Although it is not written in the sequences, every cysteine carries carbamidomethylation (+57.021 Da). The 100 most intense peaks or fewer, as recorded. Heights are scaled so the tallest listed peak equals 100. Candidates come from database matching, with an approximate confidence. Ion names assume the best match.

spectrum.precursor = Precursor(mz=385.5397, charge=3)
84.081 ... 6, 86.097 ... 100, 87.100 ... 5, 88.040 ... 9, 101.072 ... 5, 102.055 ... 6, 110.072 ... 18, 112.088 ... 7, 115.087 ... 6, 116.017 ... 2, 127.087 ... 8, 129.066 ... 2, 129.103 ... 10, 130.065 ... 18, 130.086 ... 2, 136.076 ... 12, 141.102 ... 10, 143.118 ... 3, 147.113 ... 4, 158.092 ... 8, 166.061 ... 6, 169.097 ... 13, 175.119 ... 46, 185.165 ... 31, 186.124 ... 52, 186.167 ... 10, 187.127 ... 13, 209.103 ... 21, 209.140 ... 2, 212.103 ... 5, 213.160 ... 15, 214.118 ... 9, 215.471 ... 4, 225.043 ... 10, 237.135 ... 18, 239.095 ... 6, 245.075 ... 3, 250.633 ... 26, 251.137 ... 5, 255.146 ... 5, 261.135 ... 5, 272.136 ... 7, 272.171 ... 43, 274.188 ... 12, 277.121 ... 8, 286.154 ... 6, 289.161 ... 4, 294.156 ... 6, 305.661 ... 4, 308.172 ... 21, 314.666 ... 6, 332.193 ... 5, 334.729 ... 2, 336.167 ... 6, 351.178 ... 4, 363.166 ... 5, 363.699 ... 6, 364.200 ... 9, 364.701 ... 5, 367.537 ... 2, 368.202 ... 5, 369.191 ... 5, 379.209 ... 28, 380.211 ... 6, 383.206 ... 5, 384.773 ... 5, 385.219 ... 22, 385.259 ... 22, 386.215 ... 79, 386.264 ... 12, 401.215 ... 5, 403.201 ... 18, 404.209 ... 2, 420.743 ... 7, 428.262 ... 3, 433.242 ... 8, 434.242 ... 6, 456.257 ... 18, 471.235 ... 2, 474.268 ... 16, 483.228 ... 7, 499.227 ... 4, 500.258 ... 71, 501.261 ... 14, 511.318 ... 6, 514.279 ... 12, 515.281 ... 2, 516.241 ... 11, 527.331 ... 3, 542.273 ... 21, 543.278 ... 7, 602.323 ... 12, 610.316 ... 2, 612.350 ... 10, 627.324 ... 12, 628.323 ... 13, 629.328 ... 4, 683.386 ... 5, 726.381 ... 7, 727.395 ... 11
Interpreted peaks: [(86.10, "imm(L/I)"), (87.10, "imm(L/I) 13C"), (110.07, "imm(H)"), (112.09, "imm(R-NH3)"), (136.08, "imm(Y)"), (158.09, "y1-NH3"), (175.12, "y1"), (209.10, "b2"), (250.63, "y4++"), (251.14, "y4++ 13C"), (272.14, "y2-NH3"), (289.16, "y2"), (308.17, "b3"), (379.21, "b4"), (380.21, "b4 13C"), (403.20, "y3"), (471.24, "internal HVAY"), (483.23, "y4-NH3"), (500.26, "y4"), (501.26, "y4 13C"), (514.28, "a5"), (515.28, "a5 13C"), (542.27, "b5"), (543.28, "b5 13C")]
Likeliest peptide: AHVAYIPNNR
Posterior probability: 99%
Could also be: none
PTMs: none; Theoretical neutral mass: 1153.5992 Da; Precursor mass error: -1.7 ppm; Backbone bonds with an ion: 8 of 9; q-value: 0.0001; Residues the ladder does not order: A1-H2
Probable co-eluting peptide: ERVAVGAAEVR [z=3] - y2 274.19, b2 286.15, b3 385.22, b4 456.26, y4 474.27, y6 602.32, b6 612.35, b7 683.39

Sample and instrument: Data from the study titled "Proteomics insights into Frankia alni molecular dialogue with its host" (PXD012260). The sample analysed here came from Frankia alni ACN14a. Sample details: strain: ACN14a. Proteins were proteolysed with trypsin. Source instrument: Q Exactive.